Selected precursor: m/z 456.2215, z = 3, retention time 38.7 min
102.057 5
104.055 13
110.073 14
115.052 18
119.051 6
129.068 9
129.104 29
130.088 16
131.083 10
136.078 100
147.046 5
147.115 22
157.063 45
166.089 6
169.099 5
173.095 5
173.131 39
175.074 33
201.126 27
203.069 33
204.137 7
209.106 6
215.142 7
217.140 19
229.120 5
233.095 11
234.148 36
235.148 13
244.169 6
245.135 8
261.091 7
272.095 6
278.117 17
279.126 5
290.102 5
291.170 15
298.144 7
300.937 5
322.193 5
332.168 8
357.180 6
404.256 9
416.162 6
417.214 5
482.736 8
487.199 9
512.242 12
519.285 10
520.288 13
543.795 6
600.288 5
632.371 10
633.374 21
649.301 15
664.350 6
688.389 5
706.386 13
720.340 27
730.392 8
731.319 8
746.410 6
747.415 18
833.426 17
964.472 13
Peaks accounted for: 136.078 -> imm(Y), 173.131 -> SL-28 internal, 234.148 -> y2, 203.069 -> b2, 175.074 -> a2, 129.104 -> y1-18, 720.340 -> y6, 201.126 -> SL internal, 147.115 -> y1, 217.140 -> LM-28 internal, 833.426 -> y7, 130.088 -> y1-17, 649.301 -> y5, 110.073 -> imm(H), 964.472 -> y8, 104.055 -> imm(M), 512.242 -> y4, 487.199 -> AHYD internal, 245.135 -> LM internal, 482.736 -> y8^2+, 332.168 -> SLM internal, 209.106 -> AH internal, 166.089 -> y3-18^2+, 416.162 -> HYD internal, 272.095 -> b3-18, 417.214 -> y7^2+, 322.193 -> IAH internal, 290.102 -> b3
Assignment: SDSLMIAHYDSK
Confidence: 0.99
Not ruled out: none close
Elemental formula: C58H91N15O21S
Backbone bonds with an ion: 9 of 11
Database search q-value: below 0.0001
Measured neutral mass: 1365.643 Da
Residues whose order the peaks leave open: S1-D2, Y9-D10
Looks chimeric with: YNIDISGK (2+), giving 204.137 -> y2, 278.117 -> b2, 291.170 -> y3, 404.256 -> y4, 519.285 -> y5, 632.371 -> y6, 746.410 -> y7

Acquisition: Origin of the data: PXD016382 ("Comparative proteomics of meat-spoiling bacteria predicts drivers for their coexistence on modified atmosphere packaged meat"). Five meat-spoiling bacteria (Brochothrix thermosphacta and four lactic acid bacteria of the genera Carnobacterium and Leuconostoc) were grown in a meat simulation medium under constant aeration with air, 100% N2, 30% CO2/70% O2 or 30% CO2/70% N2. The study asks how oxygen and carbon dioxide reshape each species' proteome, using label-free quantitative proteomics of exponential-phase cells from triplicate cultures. Sample conditions: material: bacterial cells; medium: meat simulation medium; time: exponential growth phase. The enzyme used for digestion was trypsin. Fragmentation by HCD; spectra measured on Q Exactive HF-X.